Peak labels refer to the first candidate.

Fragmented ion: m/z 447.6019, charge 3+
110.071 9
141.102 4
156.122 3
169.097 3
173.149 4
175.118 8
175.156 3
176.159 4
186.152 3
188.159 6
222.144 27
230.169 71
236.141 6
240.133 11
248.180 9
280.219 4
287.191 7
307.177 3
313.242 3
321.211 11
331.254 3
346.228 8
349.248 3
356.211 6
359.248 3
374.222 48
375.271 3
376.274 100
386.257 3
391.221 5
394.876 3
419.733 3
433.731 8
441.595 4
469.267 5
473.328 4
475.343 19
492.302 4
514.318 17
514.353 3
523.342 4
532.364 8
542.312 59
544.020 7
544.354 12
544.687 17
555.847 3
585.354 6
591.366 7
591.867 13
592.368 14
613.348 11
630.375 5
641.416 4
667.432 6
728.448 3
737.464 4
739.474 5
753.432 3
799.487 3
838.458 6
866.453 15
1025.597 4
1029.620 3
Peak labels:
376.274 → y1
475.343 → y2
532.364 → y3
728.448 → y5
799.487 → y6
287.191 → b1
374.222 → b2
542.312 → b4
613.348 → b5
866.453 → b8
359.248 → y1-NH3
514.353 → y3-H2O
356.211 → b2-H2O
346.228 → a2
514.318 → a4
585.354 → a5
838.458 → a8
441.595 → precursor-H2O+++
141.102 → int. PA-CO
169.097 → int. PA
240.133 → int. PAA
230.169 → intact tag
Rank 1: (tmt)-GSPAAN(-nh3)VGVK(tmt)
Confidence in the match: fair, 75%
Measured neutral mass: 1339.784 Da

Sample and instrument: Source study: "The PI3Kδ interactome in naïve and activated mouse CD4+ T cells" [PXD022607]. The material is from Mus musculus. Conditions of this sample: material: CD4+ T cell blasts; extract: streptavidin affinity purification; mixed: p110δ-AviTag vs control pull-down, unstimulated vs TCR-stimulated. The proteins underwent trypsin digestion. Fragment spectra were generated by HCD and measured on Q Exactive Plus.